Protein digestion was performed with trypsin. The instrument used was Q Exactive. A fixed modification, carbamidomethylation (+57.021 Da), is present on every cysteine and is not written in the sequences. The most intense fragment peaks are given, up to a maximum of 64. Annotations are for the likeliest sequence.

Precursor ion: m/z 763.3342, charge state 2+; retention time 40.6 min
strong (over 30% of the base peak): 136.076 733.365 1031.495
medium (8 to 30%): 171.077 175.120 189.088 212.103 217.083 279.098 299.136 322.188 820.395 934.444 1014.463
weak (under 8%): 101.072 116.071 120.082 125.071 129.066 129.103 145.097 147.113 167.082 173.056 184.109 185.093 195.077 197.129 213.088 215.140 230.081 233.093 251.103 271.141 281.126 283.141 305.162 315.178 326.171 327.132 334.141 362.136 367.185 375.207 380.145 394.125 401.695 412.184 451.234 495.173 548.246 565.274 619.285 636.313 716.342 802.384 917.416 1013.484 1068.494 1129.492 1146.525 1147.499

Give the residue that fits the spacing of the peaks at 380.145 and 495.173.
A gap of 115.028 fits aspartate (D), residue mass 115.027.

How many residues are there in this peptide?
Residues: 13.

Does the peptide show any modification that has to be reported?
None.

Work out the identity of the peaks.
y1 +R at 175.12, y2 +F at 322.19, y3 +E at 451.23, y4 +N at 565.27, y5 +A at 636.31, y6 +P at 733.37, y6^2+ at 367.19, y7 +S at 820.40, y8 +N at 934.44, y9 +P at 1031.50, y10 +D at 1146.53, b2 +TD at 217.08, b3 +Y at 380.15, b4 +D at 495.17, y2-NH3 at 305.16, y4-NH3 at 548.25, y5-NH3 at 619.29, y6-NH3 at 716.34, y7-H2O at 802.38, y7-H2O^2+ at 401.70, y8-NH3 at 917.42, y9-H2O at 1013.48, y9-NH3 at 1014.46, y10-NH3 at 1129.49, b3-H2O at 362.14, a2 at 189.09, int. SP-H2O at 167.08, int. PN-CO at 184.11, int. SP at 185.09, int. PN at 212.10, int. DP at 213.09, int. DY-CO at 251.10, int. DY at 279.10, int. PNS-H2O at 281.13, int. PAN at 283.14, int. PNS at 299.14, int. DPN at 327.13, int. DYD at 394.13, int. PANE at 412.18, F immonium at 120.08, Y immonium at 136.08

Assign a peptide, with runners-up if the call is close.
TDYDPNSPANEFR
How sure: 0.99